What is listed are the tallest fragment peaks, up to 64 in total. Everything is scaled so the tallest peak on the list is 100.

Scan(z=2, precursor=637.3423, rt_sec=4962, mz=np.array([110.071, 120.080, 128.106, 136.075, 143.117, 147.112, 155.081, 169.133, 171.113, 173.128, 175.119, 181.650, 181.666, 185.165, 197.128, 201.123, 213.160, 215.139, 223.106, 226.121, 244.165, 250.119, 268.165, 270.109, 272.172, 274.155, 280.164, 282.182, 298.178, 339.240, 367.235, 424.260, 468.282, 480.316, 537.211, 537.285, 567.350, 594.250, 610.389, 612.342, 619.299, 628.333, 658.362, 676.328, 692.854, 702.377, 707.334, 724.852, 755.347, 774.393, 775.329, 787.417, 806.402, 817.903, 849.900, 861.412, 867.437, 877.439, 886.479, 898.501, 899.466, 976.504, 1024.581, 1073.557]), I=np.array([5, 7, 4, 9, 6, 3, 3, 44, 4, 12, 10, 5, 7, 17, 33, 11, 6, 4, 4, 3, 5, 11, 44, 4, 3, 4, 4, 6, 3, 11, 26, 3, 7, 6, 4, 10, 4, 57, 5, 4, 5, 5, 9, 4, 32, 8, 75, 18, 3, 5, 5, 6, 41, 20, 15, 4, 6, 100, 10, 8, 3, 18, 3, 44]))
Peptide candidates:
#1 VTPVAVIGMAC[+57.0215]R (secure)
Modifications: carbamidomethylation on C11
Chemical formula: C54H96N16O15S2
Monoisotopic mass: 1272.6682 Da
Mass error: +1.4 ppm
Backbone bonds with an ion: 7 of 11
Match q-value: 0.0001
Protein's organism: Mycobacterium tuberculosis
Precursor neutral mass: 1272.670 Da
Order taken from the database: V1-T2, G8-C11
Assignments:
internal VA-CO 143.117
internal PV-CO 169.133
internal VA 171.113
a2 173.128
y1 175.119
internal VI-CO 185.165
internal PV 197.128
b2 201.123
internal VI 213.160
internal PVA 268.165
b3-H2O 280.164
b3 298.178
internal PVAV 367.235
b5 468.282
internal PVAVI 480.316
y10++ 537.285
b6 567.350
y5 594.250
prec-H2O++ 628.333
y6 707.334
y7 806.402
y8 877.439
y9 976.504
y10 1073.557

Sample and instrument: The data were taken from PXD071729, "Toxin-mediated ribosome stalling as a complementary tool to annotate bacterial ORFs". Sample species: Mycobacterium tuberculosis H37Rv. Digestion enzyme: trypsin. Mass spectrometer: Orbitrap Eclipse.